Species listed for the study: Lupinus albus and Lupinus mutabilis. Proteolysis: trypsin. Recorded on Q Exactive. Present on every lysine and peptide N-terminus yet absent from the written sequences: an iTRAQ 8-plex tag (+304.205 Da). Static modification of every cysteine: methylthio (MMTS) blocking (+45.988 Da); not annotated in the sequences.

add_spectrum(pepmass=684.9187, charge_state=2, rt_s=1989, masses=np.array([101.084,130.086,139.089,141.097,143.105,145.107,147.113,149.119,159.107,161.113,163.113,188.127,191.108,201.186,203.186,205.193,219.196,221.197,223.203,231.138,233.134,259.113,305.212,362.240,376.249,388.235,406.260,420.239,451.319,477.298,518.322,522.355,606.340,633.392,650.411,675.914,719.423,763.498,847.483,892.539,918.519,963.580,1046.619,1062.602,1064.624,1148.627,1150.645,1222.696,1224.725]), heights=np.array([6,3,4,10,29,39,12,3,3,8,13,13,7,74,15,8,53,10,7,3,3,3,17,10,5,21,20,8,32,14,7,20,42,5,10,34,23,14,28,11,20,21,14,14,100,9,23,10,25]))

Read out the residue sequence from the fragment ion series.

From precursor m/z 684.9187 and charge 2+, the neutral mass comes to 1367.823 Da.

y ladder, read from the C-terminal end, beginning with water plus a proton (19.018):
y1 451.319: +432.301 = K(+304.21)
y2 522.355: +71.036 = A
y3 650.411: +128.056 = Q
y4 763.498: +113.087 = L/I
y5 892.539: +129.041 = E
y6 963.580: +71.041 = A
What remains between the final y ion and the whole peptide (MH+)? 405.25 = T with the terminal +304.21

b series, N-terminal residue first, counted from a proton (1.007):
b1 406.260: +405.253 = T with the terminal +304.21
b2 477.298: +71.038 = A
b3 606.340: +129.042 = E
b4 719.423: +113.083 = L/I
b5 847.483: +128.060 = Q
b6 918.519: +71.036 = A
How far from the last b ion to MH+ minus water? 432.30 = K(+304.21)

Peptide matched to the spectrum: TAELQAK, computed mass 1367.823 Da. The ladders do not distinguish L from I.

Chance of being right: 99%
Peak annotations:
606.340  b3
675.914  precursor-H2O++
451.319  y1
847.483  b5
719.423  b4
963.580  y6
406.260  b1
918.519  b6
522.355  y2
305.212  cleaved tag
763.498  y4
477.298  b2
892.539  y5
650.411  y3
633.392  y3-NH3